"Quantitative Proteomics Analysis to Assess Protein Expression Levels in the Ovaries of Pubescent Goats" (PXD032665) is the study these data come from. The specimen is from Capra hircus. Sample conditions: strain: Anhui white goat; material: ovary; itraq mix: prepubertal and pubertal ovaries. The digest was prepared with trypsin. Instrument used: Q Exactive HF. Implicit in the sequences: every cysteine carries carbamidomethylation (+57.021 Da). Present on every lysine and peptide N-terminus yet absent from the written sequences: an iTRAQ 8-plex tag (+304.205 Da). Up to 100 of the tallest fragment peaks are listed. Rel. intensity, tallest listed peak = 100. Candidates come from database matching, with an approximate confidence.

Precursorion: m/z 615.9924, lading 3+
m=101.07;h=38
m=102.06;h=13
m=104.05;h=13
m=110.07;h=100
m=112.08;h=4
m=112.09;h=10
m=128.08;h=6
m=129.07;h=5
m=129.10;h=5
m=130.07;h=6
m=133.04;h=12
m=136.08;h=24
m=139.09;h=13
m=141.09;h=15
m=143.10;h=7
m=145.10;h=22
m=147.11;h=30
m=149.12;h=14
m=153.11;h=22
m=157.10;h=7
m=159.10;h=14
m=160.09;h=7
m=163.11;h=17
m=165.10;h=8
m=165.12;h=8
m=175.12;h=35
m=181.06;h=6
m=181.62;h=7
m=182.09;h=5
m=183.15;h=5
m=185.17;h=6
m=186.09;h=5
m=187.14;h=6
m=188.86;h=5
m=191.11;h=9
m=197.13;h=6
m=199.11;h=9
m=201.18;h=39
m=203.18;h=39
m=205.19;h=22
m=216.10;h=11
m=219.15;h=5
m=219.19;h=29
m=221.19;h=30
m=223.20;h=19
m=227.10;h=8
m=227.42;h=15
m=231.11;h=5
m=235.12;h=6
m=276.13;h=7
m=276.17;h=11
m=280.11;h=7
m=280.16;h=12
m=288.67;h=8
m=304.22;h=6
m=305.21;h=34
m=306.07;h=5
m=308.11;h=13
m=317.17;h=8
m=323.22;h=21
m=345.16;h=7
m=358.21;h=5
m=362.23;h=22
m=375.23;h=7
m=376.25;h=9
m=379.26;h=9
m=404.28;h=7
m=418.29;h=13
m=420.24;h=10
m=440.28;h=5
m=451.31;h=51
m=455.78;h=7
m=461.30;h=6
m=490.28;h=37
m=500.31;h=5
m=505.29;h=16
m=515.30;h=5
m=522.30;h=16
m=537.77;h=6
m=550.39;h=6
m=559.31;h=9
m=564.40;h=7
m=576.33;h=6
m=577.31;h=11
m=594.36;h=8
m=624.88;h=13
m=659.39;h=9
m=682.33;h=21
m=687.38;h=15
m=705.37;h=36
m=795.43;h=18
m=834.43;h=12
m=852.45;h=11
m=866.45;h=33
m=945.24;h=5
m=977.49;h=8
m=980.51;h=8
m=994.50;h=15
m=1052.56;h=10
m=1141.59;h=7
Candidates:
#1 GQSQFQALCFVTR, 99%
Chemical formula: C74[13C]7H128N23[15N]O23S
Theoretical neutral mass: 1844.9510 Da
Intensity explained: 29%
Bond coverage: 11 of 12
Peaks accounted for: {"imm. Q": 101.07, "imm. R-NH3": 112.09, "imm. C(cam)": 133.04, "y1+": 175.12, "y2+": 276.17, "y3-NH3+": 358.21, "b1+": 362.23, "y3+": 375.23, "b2+": 490.28, "y4-NH3+": 505.29, "y4+": 522.30, "b3-H2O+": 559.31, "y5+": 682.33, "b4-H2O+": 687.38, "b4+": 705.37, "y6+": 795.43, "b5-H2O+": 834.43, "b5+": 852.45, "y7+": 866.45, "y8-NH3+": 977.49, "b6+": 980.51, "y8+": 994.50, "y9+": 1141.59}